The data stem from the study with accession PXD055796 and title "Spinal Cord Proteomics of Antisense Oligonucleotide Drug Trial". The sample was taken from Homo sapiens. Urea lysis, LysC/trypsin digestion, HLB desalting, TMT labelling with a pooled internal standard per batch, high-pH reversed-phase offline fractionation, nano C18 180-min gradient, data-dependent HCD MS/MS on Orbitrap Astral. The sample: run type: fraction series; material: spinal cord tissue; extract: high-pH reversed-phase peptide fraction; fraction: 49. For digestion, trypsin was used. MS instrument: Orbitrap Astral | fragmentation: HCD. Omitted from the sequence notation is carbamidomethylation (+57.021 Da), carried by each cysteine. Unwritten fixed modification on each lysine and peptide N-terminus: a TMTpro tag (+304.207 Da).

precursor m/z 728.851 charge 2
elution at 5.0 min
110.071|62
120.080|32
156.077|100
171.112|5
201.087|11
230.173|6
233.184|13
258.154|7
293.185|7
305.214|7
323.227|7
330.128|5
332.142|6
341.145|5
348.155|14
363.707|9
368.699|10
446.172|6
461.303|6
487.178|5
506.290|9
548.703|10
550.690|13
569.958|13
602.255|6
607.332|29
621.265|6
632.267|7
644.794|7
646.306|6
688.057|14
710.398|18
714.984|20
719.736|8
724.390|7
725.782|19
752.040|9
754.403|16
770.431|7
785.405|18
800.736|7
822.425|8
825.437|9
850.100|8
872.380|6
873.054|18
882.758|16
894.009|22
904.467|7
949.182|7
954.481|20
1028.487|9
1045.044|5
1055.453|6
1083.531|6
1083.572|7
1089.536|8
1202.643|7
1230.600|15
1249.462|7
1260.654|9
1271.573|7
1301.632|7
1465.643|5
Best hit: NSTFAEEFAH
Estimated confidence: confident
Close rivals: none
Calculated monoisotopic mass: 1455.6955 Da
Bond coverage: 8 of 9
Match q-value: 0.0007
Species: Homo sapiens
Order not shown by the fragments: N1-S2
Ions assigned: 156.077: y(1) +H | 632.267: y(5) | 506.290: b(2) +NS | 607.332: b(3) +T | 754.403: b(4) +F | 825.437: b(5) +A | 954.481: b(6) +E | 1083.531: b(7) +E | 1230.600: b(8) +F | 1301.632: b(9) +A | 330.128: int AEE | 348.155: int FAE | 110.071: imm H | 120.080: imm F | 305.214: intact tag